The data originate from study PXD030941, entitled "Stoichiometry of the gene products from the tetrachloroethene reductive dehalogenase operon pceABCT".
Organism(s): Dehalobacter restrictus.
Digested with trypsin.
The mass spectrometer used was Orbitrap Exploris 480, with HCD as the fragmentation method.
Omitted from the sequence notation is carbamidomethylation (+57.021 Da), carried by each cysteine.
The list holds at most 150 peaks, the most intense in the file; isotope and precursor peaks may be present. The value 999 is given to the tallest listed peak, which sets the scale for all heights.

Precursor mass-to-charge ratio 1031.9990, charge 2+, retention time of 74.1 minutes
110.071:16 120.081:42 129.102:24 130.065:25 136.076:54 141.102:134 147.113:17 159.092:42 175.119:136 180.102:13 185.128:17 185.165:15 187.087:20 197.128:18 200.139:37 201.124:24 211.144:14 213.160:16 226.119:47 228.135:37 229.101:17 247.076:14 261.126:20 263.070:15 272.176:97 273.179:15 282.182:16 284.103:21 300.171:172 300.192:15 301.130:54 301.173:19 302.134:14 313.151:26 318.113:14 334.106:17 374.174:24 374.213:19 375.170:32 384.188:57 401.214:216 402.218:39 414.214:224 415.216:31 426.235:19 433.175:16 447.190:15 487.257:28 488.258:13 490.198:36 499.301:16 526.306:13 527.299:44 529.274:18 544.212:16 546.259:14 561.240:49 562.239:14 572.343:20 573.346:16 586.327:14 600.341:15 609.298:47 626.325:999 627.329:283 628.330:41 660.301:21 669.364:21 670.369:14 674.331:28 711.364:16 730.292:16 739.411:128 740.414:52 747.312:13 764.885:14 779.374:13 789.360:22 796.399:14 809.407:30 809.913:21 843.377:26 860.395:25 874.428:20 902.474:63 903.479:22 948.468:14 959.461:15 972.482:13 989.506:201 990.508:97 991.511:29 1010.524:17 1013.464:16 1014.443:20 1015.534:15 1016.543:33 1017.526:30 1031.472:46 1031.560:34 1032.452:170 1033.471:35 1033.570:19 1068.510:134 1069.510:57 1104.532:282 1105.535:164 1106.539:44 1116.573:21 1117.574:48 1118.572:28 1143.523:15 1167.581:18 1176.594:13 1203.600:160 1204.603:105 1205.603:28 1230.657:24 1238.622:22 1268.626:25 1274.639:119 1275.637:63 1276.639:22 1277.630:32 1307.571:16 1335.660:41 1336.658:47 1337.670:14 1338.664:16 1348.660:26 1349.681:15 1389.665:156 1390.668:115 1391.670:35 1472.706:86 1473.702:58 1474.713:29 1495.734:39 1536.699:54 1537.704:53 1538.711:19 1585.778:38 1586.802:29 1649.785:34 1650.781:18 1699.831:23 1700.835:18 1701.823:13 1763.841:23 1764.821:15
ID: IWNLM[+15.9949]DAVDSYIPQPER
Match confidence: 0.99
Formula: C92H139N23O29S | Precursor error: +0.2 ppm | Species: Dehalobacter restrictus | Neutral mass: 2061.983 Da | Residues whose order the peaks leave open: I1-W2, P15-E16
Annotation: {"136.08": "imm. Y", "159.09": "imm. W", "175.12": "y1", "200.14": "internal NL-28", "211.14": "internal IP", "226.12": "internal PQ", "228.14": "internal NL", "261.13": "internal LM[+15.9949]", "263.07": "internal M[+15.9949]D", "272.18": "a2", "273.18": "a2 isotope", "300.17": "b2", "301.13": "internal WN", "301.17": "b2 isotope", "302.13": "internal VDS", "334.11": "internal M[+15.9949]DA", "375.17": "internal NLM[+15.9949]", "384.19": "y3-17", "401.21": "y3", "402.22": "y3 isotope", "414.21": "b3", "415.22": "b3 isotope", "433.18": "internal M[+15.9949]DAV", "447.19": "internal LM[+15.9949]DA", "490.20": "internal NLM[+15.9949]D", "499.30": "a4", "527.30": "b4", "529.27": "y4", "609.30": "y5-17", "626.33": "y5", "627.33": "y5 isotope", "628.33": "y5 2nd isotope", "674.33": "b5", "739.41": "y6", "740.41": "y6 isotope", "789.36": "b6", "796.40": "b7-64", "843.38": "b7-17", "860.40": "b7", "902.47": "y7", "903.48": "y7 isotope", "959.46": "b8", "972.48": "y8-17", "989.51": "y8", "990.51": "y8 isotope", "991.51": "y8 2nd isotope", "1104.53": "y9", "1105.54": "y9 isotope", "1106.54": "y9 2nd isotope", "1143.52": "b10-18", "1203.60": "y10", "1204.60": "y10 isotope", "1205.60": "y10 2nd isotope", "1274.64": "y11", "1275.64": "y11 isotope", "1276.64": "y11 2nd isotope", "1307.57": "b11-17", "1389.67": "y12", "1390.67": "y12 isotope", "1391.67": "y12 2nd isotope", "1472.71": "y13-64", "1473.70": "y13-64 isotope", "1474.71": "y13-64 2nd isotope", "1536.70": "y13", "1537.70": "y13 isotope", "1538.71": "y13 2nd isotope", "1585.78": "y14-64", "1649.79": "y14", "1650.78": "y14 isotope", "1699.83": "y15-64", "1700.84": "y15-64 isotope", "1763.84": "y15"}